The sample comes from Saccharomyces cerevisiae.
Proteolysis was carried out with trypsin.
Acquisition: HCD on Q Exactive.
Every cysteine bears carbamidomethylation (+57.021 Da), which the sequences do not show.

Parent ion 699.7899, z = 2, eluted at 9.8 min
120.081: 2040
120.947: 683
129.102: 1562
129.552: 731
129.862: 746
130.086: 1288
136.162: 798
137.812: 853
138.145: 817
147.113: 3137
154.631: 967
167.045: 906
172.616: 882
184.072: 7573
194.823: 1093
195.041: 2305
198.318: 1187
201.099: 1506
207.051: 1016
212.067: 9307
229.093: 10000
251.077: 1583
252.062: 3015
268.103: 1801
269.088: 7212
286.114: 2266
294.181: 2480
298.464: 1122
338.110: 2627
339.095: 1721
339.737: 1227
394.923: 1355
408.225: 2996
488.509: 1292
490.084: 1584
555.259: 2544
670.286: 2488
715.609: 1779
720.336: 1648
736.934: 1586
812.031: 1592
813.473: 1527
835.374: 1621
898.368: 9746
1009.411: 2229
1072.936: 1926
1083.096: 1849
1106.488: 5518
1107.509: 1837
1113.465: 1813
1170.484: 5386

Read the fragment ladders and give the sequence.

With m/z 699.7899 and charge 2+, the precursor has a neutral mass of 1397.565 Da.

For the y series, read from the C-terminus and start from water plus a proton (19.018):
y1 147.113: +128.095 = K
y2 294.181: +147.068 = F
y3 408.225: +114.044 = N
y4 555.259: +147.034 = M(+15.99)
y5 670.286: +115.027 = D
y7 898.368: +228.082 = a gap consistent with M + P, or N + N
y9 1113.465: +215.097 = a gap consistent with N + T, or Q + S
y10 1170.484: +57.019 = G
From the last y ion to the intact peptide (MH+): 228.09 = a gap consistent with M + P, or N + N

b ions: N-terminus first, starting mass one proton (1.007):
b2 229.093: +228.086 = a gap consistent with M + P, or N + N
b3 286.114: +57.021 = G

What the steps support is (228.086 Da)G(215.097 Da)(228.082 Da)DM(ox)NFK; they leave the rest open.

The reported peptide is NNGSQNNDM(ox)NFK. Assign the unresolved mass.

Gap 228.086 -> NN (228.086)
Gap 215.097 -> SQ (215.091)
Gap 228.082 -> NN (228.086)
Its calculated mass is 1397.563 Da, and the precursor gives 1397.565.

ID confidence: 99%
What each peak is: 147.113 (y1), 294.181 (y2), 408.225 (y3), 555.259 (y4), 670.286 (y5), 898.368 (y7), 1113.465 (y9), 1170.484 (y10), 229.093 (b2), 286.114 (b3), 129.102 (y1-H2O), 130.086 (y1-NH3), 720.336 (y6-CH4SO), 1009.411 (y8-NH3), 1106.488 (y10-CH4SO), 212.067 (b2-NH3), 268.103 (b3-H2O), 269.088 (b3-NH3), 201.099 (a2), 120.081 (F immonium)